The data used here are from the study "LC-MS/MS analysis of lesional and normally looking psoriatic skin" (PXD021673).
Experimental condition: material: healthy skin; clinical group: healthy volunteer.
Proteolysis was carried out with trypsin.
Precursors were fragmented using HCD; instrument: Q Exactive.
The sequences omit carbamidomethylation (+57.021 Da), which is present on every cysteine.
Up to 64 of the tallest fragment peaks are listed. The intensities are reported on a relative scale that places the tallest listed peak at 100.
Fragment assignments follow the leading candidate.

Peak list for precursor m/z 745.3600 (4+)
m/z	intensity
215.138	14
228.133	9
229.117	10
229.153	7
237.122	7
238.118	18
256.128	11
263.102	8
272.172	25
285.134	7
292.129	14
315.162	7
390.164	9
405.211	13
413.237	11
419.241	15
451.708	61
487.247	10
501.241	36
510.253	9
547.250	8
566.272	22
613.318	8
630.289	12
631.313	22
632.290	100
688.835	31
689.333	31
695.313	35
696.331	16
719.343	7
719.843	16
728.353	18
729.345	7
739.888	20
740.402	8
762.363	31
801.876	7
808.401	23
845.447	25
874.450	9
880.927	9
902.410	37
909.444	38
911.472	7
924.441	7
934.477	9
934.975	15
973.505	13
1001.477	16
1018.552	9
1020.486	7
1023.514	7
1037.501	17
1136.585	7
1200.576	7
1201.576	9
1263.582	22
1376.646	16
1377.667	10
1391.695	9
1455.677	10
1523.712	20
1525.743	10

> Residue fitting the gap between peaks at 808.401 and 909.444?
The interval measures 101.043 and matches threonine (T), residue mass 101.048.

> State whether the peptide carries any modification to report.
Yes. On the peptide: oxidation on M22.

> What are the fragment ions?
272.172 = y(2) +PR, 419.241 = y(3) +F, 566.272 = y(4) +M[+15.9949], 695.313 = y(5) +E, 808.401 = y(6) +L, 909.444 = y(7) +T, 1037.501 = y(8) +Q, 1200.576 = y(9) +Y, 1455.677 = y(12) +PGT, 728.353 = y(12)²⁺, 801.876 = y(13)²⁺ +F, 613.318 = b(5), 902.410 = b(8) +SSD, 451.708 = b(8)²⁺, 1001.477 = b(9) +V, 501.241 = b(9)²⁺, 1263.582 = b(11) +FD, 632.290 = b(11)²⁺, 1376.646 = b(12) +I, 688.835 = b(12)²⁺, 1523.712 = b(13) +F, 762.363 = b(13)²⁺, 631.313 = y(5)-CH4SO, 845.447 = y(7)-CH4SO, 973.505 = y(8)-CH4SO, 1020.486 = y(8)-NH3, 510.253 = y(8)-H2O²⁺, 1391.695 = y(12)-CH4SO, 719.343 = y(12)-H2O²⁺, 719.843 = y(12)-NH3²⁺, 880.927 = b(16)-H2O²⁺, 215.138 = internal TL, 229.117 = internal DI, 238.118 = internal PGT-H2O, 256.128 = internal PGT, 263.102 = internal FD, 292.129 = internal YQ, 547.250 = internal PGTYQ, 689.333 = b(12)²⁺ 13C, 1201.576 = y(9) 13C

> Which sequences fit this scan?
* HRGVYSSDVFDIFPGTYQTLEM[+15.9949]FPR, 99%

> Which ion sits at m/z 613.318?
The peak at m/z 613.318 is b(5): the first 5 residues (HRGVY), charge 1+.